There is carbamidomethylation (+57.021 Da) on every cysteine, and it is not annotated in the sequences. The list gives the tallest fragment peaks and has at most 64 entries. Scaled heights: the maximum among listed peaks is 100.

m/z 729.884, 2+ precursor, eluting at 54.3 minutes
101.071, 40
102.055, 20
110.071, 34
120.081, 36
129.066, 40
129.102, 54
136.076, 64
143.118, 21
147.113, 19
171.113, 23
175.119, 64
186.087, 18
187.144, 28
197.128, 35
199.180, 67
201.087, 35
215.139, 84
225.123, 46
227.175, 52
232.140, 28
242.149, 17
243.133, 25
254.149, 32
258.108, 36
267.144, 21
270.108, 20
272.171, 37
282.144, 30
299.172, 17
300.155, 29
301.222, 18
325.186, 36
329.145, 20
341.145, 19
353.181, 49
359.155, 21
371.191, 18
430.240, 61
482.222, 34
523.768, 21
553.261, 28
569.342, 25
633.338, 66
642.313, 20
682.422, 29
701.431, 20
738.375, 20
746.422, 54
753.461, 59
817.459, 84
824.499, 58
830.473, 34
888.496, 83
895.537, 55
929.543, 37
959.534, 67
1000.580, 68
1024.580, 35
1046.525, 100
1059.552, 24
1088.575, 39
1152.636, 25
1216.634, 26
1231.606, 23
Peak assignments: {"y1 +R": 175.119, "y2 +P": 272.171, "y5 +TM[Oxidation]L": 633.338, "y6 +I": 746.422, "y7 +A": 817.459, "y8 +A": 888.496, "y9 +A": 959.534, "y10 +E": 1088.575, "y12 +GA": 1216.634, "b2 +EL": 243.133, "b3 +G": 300.155, "b4 +A": 371.191, "b7 +EAA": 642.313, "y5-CH4SO": 569.342, "y6-CH4SO": 682.422, "y7-CH4SO": 753.461, "y8-CH4SO": 824.499, "y9-CH4SO": 895.537, "y10-CH4SO": 1024.580, "y12-CH4SO": 1152.636, "b2-H2O": 225.123, "b3-H2O": 282.144, "b4-H2O": 353.181, "b5-H2O": 482.222, "b6-H2O": 553.261, "a1": 102.055, "a2": 215.139, "internal LGA": 242.149, "internal GAE": 258.108, "internal GAEA": 329.145}
Plausible peptides:
1. ELGAEAAAITM[Oxidation]LPR, 99%
Modifications: oxidation on M11 | Calculated monoisotopic mass: 1457.7548 Da | Bond coverage: 10 of 13 | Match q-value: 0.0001 | Precursor neutral mass: 1457.753 Da | Order taken from the database: E1-L2, T10-L12

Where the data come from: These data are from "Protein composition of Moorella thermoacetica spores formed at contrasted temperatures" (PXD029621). The analysed material came from Moorella thermoacetica ATCC 39073. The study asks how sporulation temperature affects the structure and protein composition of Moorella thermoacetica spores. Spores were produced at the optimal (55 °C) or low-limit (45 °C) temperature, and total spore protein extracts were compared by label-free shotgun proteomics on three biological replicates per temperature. Experimental condition: strain: ATCC 39073; material: spores; treatment: sporulation at 55 °C; medium: meat liver agar; extract: total spore protein extract. Digested with trypsin. Fragmentation by HCD; spectra measured on Exactive Plus.